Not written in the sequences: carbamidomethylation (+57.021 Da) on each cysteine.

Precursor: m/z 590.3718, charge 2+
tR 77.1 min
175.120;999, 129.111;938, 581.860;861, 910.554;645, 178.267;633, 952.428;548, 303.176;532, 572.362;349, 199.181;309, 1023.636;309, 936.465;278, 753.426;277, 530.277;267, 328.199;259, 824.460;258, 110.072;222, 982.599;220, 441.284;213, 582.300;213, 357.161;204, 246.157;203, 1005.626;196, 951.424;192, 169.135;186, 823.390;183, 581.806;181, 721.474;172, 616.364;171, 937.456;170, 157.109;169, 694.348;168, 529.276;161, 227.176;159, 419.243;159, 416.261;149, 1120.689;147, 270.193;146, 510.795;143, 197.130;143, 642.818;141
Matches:
1) RIPQILVNAR: 99%
PTMs: none
Theoretical neutral mass: 1178.7248 Da
Bond coverage: 5 of 9
Protein: 3-deoxy-D-manno-octulosonic acid transferase (kdtA, Q2KBY1)
Neutral mass: 1178.729 Da
Stretches of unproven order: P3-L6, V7-N8
Explained peaks: 157.11 is y1-H2O; 175.12 is y1; 199.18 is int IL-CO; 227.18 is int IL; 246.16 is y2; 270.19 is b2; 581.86 is parent-NH3++; 721.47 is b6; 910.55 is y8; 1005.63 is b9; 1023.64 is y9

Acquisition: Material from Rhizobium etli CFN 42 was analysed. The protease used was trypsin. Setup: LTQ, HCD.